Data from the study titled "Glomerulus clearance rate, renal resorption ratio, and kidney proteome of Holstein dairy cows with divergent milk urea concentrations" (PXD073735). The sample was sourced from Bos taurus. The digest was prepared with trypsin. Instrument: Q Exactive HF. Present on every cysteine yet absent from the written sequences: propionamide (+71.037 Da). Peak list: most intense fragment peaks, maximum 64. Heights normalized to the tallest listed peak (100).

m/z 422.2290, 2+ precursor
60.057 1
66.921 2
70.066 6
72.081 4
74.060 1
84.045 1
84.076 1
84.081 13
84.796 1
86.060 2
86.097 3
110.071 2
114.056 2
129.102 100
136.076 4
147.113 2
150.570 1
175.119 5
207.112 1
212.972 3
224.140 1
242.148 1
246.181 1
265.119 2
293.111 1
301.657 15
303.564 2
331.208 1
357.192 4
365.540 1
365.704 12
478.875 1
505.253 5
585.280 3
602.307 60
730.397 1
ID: (+42.01)-AKPCGVR, probability 0.99
Modified residues: acetylation on the N-terminus
Calculated mass: 842.4433 Da
Error: +0.2 ppm
Intensity explained: 50%
Taxon: Bos taurus
Observed mass: 842.443 Da
Stretches of unproven order: G5-V6
Matched peaks: 602.307 y5+, 301.657 y5++, 84.081 imm K-NH3, 365.704 y6++, 70.066 imm P, 175.119 y1+, 505.253 y4+, 357.192 y6-NH3++, 72.081 imm V, 585.280 y5-NH3+, 114.056 b1+, 86.060 a1+, 224.140 b2-H2O+, 730.397 y6+, 331.208 y3+, 242.148 b2+